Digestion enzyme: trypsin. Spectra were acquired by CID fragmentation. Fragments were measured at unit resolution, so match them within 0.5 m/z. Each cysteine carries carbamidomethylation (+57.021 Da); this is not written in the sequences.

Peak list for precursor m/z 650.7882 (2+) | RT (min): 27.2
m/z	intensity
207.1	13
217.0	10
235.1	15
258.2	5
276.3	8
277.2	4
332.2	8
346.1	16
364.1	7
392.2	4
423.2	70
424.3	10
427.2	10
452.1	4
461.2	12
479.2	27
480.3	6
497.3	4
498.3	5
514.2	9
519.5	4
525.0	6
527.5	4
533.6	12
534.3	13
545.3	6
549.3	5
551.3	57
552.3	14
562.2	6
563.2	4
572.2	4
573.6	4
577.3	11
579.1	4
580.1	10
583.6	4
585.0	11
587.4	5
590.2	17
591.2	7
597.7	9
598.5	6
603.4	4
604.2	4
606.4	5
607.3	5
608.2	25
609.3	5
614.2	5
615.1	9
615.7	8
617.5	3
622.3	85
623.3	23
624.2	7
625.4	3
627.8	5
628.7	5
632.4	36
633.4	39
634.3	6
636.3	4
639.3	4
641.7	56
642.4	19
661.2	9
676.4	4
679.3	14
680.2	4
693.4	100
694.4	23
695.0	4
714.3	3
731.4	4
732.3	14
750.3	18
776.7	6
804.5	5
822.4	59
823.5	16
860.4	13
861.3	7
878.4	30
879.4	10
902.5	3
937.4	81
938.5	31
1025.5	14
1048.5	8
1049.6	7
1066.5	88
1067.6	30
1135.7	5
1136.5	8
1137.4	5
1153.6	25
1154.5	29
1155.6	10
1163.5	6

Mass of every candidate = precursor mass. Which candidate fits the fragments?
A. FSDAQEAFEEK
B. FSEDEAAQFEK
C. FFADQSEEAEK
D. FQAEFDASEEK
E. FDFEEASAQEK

B: FSEDEAAQFEK. Count the b and y ions that match: 11 for A, 20 for B, 6 for C, 7 for D and 8 for E.

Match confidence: near certain, 99%
Fragment ions: 276.3 -> y(2)+ +EK; 423.2 -> y(3)+ +F; 551.3 -> y(4)+ +Q; 622.3 -> y(5)+ +A; 693.4 -> y(6)+ +A; 822.4 -> y(7)+ +E; 937.4 -> y(8)+ +D; 1066.5 -> y(9)+ +E; 1153.6 -> y(10)+ +S; 577.3 -> y(10)++; 235.1 -> b(2)+ +FS; 364.1 -> b(3)+ +E; 479.2 -> b(4)+ +D; 608.2 -> b(5)+ +E; 679.3 -> b(6)+ +A; 750.3 -> b(7)+ +A; 878.4 -> b(8)+ +Q; 1025.5 -> b(9)+ +F; 1154.5 -> b(10)+ +E; 258.2 -> y(2)-H2O+; 676.4 -> y(6)-NH3+; 1048.5 -> y(9)-H2O+; 217.0 -> b(2)-H2O+; 346.1 -> b(3)-H2O+; 461.2 -> b(4)-H2O+; 590.2 -> b(5)-H2O+; 661.2 -> b(6)-H2O+; 732.3 -> b(7)-H2O+; 860.4 -> b(8)-H2O+; 207.1 -> a(2)+; 641.7 -> precursor-H2O++; 424.3 -> y(3)+ iso1; 480.3 -> b(4)+ iso1; 552.3 -> y(4)+ iso1; 591.2 -> b(5)-H2O+ iso1; 609.3 -> b(5)+ iso1; 623.3 -> y(5)+ iso1; 680.2 -> b(6)+ iso1; 694.4 -> y(6)+ iso1; 823.5 -> y(7)+ iso1; 879.4 -> b(8)+ iso1; 938.5 -> y(8)+ iso1; 1067.6 -> y(9)+ iso1; 1155.6 -> b(10)+ iso1